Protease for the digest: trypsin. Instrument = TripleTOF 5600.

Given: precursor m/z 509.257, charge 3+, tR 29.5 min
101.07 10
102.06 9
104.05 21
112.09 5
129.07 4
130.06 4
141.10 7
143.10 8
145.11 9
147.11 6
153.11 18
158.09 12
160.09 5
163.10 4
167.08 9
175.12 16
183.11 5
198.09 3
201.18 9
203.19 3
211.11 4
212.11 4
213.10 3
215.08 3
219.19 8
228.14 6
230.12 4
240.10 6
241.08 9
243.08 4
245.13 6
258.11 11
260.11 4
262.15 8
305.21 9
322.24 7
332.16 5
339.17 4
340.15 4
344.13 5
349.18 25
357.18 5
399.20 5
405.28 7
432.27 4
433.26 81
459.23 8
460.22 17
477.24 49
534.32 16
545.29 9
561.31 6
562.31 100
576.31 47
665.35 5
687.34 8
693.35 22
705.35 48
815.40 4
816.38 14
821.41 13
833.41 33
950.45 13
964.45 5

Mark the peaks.
* 101.07 = immonium Q
* 102.06 = immonium E
* 104.05 = immonium M
* 112.09 = immonium R-NH3
* 158.09 = y1-NH3
* 175.12 = y1
* 228.14 = int VQ
* 230.12 = y4-H2O 2+
* 240.10 = int QE-H2O
* 245.13 = y2-NH3
* 258.11 = int QE
* 260.11 = int MQ
* 262.15 = y2
* 332.16 = y3-NH3
* 349.18 = y3
* 357.18 = int QEV
* 405.28 = a1
* 433.26 = b1
* 459.23 = y4-H2O
* 460.22 = y4-NH3
* 477.24 = y4
* 534.32 = a2
* 545.29 = b2-NH3
* 562.31 = b2
* 576.31 = y5
* 665.35 = a3
* 687.34 = y6-H2O
* 693.35 = b3
* 705.35 = y6
* 815.40 = y7-H2O
* 816.38 = y7-NH3
* 821.41 = b4
* 833.41 = y7
* 950.45 = b5
* 964.45 = y8

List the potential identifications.
(itraq8)-QEMQEVQSSR
Confidence in the match: very high, 99%

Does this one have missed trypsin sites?
No.

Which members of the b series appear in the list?
b1, b2, b3, b4 and b5.

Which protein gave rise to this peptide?
Heterogeneous nuclear ribonucleoproteins A2/B1 (HNRNPA2B1, P22626), residues 191 to 200.